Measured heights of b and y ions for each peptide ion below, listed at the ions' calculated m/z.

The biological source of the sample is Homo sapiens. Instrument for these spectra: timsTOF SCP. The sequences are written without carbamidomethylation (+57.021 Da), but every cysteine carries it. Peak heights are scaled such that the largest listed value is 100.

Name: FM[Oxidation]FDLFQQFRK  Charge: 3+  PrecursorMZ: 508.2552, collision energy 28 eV
541.293[100] (y8^2)
427.238[53] (y6^2)
450.282[43] (y3)
353.703[41] (y5^2)
706.399[40] (y5)
295.111[36] (b2)
1081.579[33] (y8)
578.341[32] (y4)
614.827[26] (y9^2)
966.552[25] (y7)
688.345[25] (y10^2)
483.780[19] (y7^2)
670.291[18] (b5)
853.468[12] (y6)
557.206[7] (b4)

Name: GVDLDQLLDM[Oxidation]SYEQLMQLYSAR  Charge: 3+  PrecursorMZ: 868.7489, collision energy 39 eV
609.336[100] (y5)
496.251[76] (y4)
333.188[75] (y3)
500.235[75] (b5)
737.394[61] (y6)
981.519[48] (y8)
1109.577[42] (y9)
868.435[39] (y7)
628.294[39] (b6)
969.489[25] (b9)
741.378[20] (b7)
854.462[20] (b8)

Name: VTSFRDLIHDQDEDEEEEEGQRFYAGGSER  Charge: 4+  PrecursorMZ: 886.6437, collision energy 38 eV
739.337[100] (y7)
535.293[96] (b9^2)
743.339[96] (y13^2)
778.871[64] (b13^2)
886.405[63] (y8)
1116.452[61] (y19^2)
872.382[59] (y15^2)
706.352[56] (b6)
807.861[56] (y14^2)
994.417[56] (y17^2)
592.807[50] (b10^2)
965.427[43] (b16^2)
836.384[38] (b14^2)
932.520[36] (b8)
900.905[35] (b15^2)

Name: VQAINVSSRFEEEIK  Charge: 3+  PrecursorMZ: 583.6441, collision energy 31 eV
761.399[100] (y13^2)
299.171[90] (b3)
725.880[89] (y12^2)
825.428[77] (y14^2)
260.197[73] (y2)
518.282[57] (y4)
1124.558[55] (y9)
389.239[32] (y3)
669.338[25] (y11^2)

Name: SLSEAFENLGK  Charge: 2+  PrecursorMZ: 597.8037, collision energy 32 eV
778.409[100] (y7)
994.484[49] (y9)
560.304[48] (y5)
707.372[48] (y6)
288.155[47] (b3)
907.452[47] (y8)
431.261[44] (y4)
417.198[42] (b4)
488.235[12] (b5)

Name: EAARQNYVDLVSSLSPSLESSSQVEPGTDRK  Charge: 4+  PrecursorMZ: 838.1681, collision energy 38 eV
1047.485[100] (b9)
858.924[85] (y16^2)
1209.603[85] (y23^2)
580.788[80] (b10^2)
902.440[74] (y17^2)
556.284[72] (b5)
428.225[70] (b4)
524.246[68] (b9^2)
810.397[67] (y15^2)
901.474[66] (y8)
673.363[61] (y6)
1002.498[58] (y19^2)
1117.550[54] (b21^2)
958.982[44] (y18^2)
1046.014[43] (y20^2)
1160.569[39] (b10)
1095.548[32] (y21^2)
630.323[29] (b11^2)
673.839[27] (b12^2)
1203.596[27] (y11)
833.390[20] (b7)
802.405[13] (y7)
717.355[8] (b13^2)
1346.670[6] (b12)

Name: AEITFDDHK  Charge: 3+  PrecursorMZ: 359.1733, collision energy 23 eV
331.151[100] (y5^2)
381.674[74] (y6^2)
762.342[64] (y6)
284.172[61] (y2)
875.426[58] (y7)
399.199[45] (y3)
514.226[39] (y4)
661.294[37] (y5)

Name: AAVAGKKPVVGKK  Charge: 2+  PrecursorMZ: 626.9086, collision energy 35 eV
627.419[100] (y6)
275.208[67] (y2)
242.150[66] (b3)
313.187[48] (b4)
755.514[47] (y7)
431.298[45] (y4)
332.229[40] (y3)
822.520[40] (b9)
723.451[39] (b8)
370.208[38] (b5)
940.630[37] (y9)
498.303[36] (b6)
921.588[34] (b10)
1011.667[33] (y10)
883.609[26] (y8)
1110.736[26] (y11)
626.398[21] (b7)

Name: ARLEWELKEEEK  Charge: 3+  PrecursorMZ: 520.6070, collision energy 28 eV
545.774[100] (y8^2)
656.352[83] (b5)
513.790[76] (b8^2)
328.679[69] (b5^2)
707.354[69] (b11^2)
662.336[59] (y5)
666.838[56] (y10^2)
775.420[56] (y6)
470.272[55] (b4)
452.735[53] (y7^2)
388.213[53] (y6^2)
898.478[53] (b7)
642.833[50] (b10^2)
904.462[50] (y7)
578.311[49] (b9^2)
341.230[42] (b3)
534.241[41] (y4)
276.155[37] (y2)
785.394[36] (b6)
1090.542[34] (y8)
1026.573[33] (b8)
405.198[29] (y3)

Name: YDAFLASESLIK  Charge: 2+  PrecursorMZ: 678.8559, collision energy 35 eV
860.509[100] (y8)
747.425[84] (y7)
676.388[78] (y6)
350.135[72] (b3)
279.098[49] (b2)
1007.577[49] (y9)
1078.614[49] (y10)
497.203[43] (b4)
610.287[35] (b5)
1193.641[32] (y11)
260.197[28] (y2)
681.324[27] (b6)
589.356[25] (y5)
460.313[22] (y4)
768.356[18] (b7)

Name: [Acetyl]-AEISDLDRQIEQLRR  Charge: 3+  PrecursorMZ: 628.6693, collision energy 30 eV
407.748[100] (y6^2)
821.455[96] (y13^2)
855.444[94] (b14^2)
701.405[90] (y5)
572.363[80] (y4)
549.828[78] (y8^2)
663.884[66] (y10^2)
721.397[62] (y11^2)
356.182[50] (b3)
671.325[45] (b6)
764.913[43] (y12^2)
443.214[16] (b4)

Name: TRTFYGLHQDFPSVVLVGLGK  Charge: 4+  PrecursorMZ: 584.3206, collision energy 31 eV
473.308[100] (y5)
683.831[95] (b11^2)
374.240[79] (y4)
685.461[69] (y7)
732.357[66] (b12^2)
586.392[63] (y6)
610.296[60] (b10^2)
726.357[52] (b6)
775.873[51] (b13^2)
317.218[49] (y3)
506.272[46] (b4)
784.529[45] (y8)
871.561[44] (y9)
825.407[40] (b14^2)
839.441[40] (b7)
1219.585[36] (b10)
874.941[33] (b15^2)
976.500[27] (b8)
669.336[23] (b5)
1366.654[23] (b11)
488.754[15] (b8^2)
552.783[5] (b9^2)